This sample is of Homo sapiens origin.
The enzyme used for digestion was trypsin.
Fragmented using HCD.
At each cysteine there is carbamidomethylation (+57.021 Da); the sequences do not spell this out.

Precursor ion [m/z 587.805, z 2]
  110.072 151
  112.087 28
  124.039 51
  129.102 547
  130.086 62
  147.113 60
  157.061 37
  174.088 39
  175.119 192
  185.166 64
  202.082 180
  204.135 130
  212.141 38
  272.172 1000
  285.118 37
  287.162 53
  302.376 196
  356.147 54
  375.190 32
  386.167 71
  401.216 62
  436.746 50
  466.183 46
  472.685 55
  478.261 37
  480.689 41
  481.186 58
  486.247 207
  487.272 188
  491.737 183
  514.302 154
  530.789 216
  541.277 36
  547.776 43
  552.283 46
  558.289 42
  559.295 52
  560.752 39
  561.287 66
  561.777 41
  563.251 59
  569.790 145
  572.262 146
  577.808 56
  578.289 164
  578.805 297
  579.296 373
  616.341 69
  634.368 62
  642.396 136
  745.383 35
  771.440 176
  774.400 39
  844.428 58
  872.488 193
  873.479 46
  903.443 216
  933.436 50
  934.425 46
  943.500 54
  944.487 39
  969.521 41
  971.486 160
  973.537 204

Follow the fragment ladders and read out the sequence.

The precursor ion (m/z 587.805, charge 2+) has a neutral mass of 1173.595 Da.

The y-ion series, read from the C-terminus, with a start of 19.018 (water plus a proton):
y1 175.119: +156.101 = R
y2 272.172: +97.053 = P
y3 401.216: +129.044 = E
y4 514.302: +113.086 = L/I
y5 642.396: +128.094 = K
y6 771.440: +129.044 = E
y7 872.488: +101.048 = T
y8 973.537: +101.049 = T
Gap between the last y ion and the whole peptide (MH+): 201.07 = tentatively N + S, order unknown

The b series is read from the N-terminus and starts from a proton (1.007):
b2 202.082: +201.075 = tentatively N + S, order unknown
b ion 774.400: +572.318 = a gap that this step does not resolve
b ion 903.443: +129.043 = E
MH+ less water exceeds the last b ion by 253.15, corresponding to tentatively P + R, order unknown

Combined: [201.075 Da]TTEKLEPR. These steps give only the mass of each gap. Any L could be I.

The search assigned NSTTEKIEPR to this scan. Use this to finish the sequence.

201.075 = NS (calculated 201.075)
Whole peptide: calculated 1173.599 Da, measured 1173.595.

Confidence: very strong, 99%
Peak identities: 272.172 [y2], 579.296 [precursor-NH3(2+)], 578.805 [precursor-H2O(2+)], 903.443 [b8], 530.789 [y9(2+)], 973.537 [y8], 872.488 [y7], 175.119 [y1], 487.272 [y8(2+)], 202.082 [b2], 771.440 [y6], 514.302 [y4], 642.396 [y5], 386.167 [b4-H2O], 401.216 [y3], 436.746 [y7(2+)], 774.400 [b7], 174.088 [a2], 285.118 [b3-H2O], 478.261 [y8-H2O(2+)], 112.087 [imm(R-NH3)]